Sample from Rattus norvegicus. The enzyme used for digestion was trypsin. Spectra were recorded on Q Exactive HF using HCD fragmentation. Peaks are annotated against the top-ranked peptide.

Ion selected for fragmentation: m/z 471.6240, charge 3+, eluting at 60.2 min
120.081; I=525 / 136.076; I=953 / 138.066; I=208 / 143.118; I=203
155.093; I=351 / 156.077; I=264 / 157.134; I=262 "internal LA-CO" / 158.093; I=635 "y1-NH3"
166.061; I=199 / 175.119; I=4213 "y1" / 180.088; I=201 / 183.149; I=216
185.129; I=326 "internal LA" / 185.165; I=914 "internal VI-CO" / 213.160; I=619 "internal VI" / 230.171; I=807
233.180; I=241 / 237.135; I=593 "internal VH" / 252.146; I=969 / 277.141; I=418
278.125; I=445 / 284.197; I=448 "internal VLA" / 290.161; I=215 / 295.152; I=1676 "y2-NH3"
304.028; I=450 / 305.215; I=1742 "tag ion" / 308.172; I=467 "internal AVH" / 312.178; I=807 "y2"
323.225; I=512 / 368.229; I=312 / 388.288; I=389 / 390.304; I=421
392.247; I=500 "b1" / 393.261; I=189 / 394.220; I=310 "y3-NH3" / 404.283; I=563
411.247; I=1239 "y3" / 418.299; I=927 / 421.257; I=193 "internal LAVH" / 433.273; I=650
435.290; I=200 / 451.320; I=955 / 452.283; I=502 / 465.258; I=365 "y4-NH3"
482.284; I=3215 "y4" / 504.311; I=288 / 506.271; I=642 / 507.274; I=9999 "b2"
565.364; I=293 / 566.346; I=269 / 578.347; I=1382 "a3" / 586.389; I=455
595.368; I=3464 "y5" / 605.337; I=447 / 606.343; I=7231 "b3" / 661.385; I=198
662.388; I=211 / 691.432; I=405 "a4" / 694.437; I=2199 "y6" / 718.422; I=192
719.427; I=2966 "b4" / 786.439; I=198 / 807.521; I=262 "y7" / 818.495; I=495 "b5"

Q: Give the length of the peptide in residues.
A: It has 10 residues.

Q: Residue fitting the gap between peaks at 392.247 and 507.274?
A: The difference is 115.027, which corresponds to aspartate (D), residue mass 115.027.

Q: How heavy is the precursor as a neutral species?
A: The m/z less the proton mass (1.00728), all multiplied by 3, is 1411.850 Da.

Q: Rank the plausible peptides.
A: [TMTpro]-SDVIVLAVHR, probability 99%

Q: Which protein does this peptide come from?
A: Metalloreductase STEAP4 (Steap4, Q4V8K1), residues 74 to 83.

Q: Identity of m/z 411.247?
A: m/z 411.247 is y3: the last 3 residues (VHR), charge 1+.